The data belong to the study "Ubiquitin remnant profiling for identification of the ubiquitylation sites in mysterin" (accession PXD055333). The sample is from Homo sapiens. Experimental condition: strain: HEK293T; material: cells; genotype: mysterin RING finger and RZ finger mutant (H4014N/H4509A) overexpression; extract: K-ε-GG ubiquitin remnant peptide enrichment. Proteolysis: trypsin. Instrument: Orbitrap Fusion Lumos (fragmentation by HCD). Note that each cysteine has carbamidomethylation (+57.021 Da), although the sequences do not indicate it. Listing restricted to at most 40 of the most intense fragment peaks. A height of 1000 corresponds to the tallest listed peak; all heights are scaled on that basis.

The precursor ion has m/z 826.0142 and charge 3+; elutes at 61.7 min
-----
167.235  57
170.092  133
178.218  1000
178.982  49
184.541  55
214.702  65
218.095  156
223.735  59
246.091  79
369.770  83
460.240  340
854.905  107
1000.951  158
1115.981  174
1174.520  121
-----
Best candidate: NMDDYEDFDEK[GG]HSIYPSEK [tentative]
Neutral mass: 2475.021 Da
Matched peaks: 460.240 y4, 1115.981 y17++, 1000.951 y15++, 218.095 a2, 854.905 y13++, 246.091 b2